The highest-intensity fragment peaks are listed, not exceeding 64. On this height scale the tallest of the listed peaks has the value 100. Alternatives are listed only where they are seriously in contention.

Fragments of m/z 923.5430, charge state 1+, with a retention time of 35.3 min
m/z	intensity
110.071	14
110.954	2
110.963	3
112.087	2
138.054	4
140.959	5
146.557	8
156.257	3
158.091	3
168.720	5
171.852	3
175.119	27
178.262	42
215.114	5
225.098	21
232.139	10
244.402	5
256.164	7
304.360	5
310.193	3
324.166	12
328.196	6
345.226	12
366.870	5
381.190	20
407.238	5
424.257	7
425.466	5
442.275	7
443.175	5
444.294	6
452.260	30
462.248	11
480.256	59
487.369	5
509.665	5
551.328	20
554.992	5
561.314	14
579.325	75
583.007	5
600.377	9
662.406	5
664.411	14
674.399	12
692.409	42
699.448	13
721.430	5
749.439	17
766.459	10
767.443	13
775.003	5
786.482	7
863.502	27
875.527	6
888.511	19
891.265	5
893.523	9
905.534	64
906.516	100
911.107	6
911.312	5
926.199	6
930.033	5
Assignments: 175.119: y1 +R; 232.139: y2 +G; 345.226: y3 +I; 444.294: y4 +V; 600.377: y6 +GV; 699.448: y7 +V; 786.482: y8 +S; 225.098: b2 +HS; 324.166: b3 +V; 381.190: b4 +G; 480.256: b5 +V; 579.325: b6 +V; 692.409: b7 +I; 749.439: b8 +G; 462.248: b5-H2O; 561.314: b6-H2O; 674.399: b7-H2O; 452.260: a5; 551.328: a6; 664.411: a7; 905.534: precursor-H2O; 906.516: precursor-NH3; 256.164: internal VGV; 110.071: Imm-H; 112.087: Imm-R-NH3
ID: HSVGVVIGR
ID confidence: near certain, 99%
PTMs: none
Formula: C40H70N14O11
Precursor mass error: +0.9 ppm
Matched intensity: 69%
From protein: Far upstream element-binding protein 2 (KHSRP, Q92945)
Residues: 332-340
Species: Homo sapiens

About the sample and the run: Derived from Homo sapiens. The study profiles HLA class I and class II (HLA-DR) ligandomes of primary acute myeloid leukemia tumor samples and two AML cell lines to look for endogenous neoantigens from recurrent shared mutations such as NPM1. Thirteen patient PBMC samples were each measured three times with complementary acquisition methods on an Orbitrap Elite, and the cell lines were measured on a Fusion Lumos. Sample conditions: clinical group: acute myeloid leukemia; extract: HLA-bound peptides (immunoprecipitation). The workflow contained no protease digestion step. The method of fragmentation was HCD.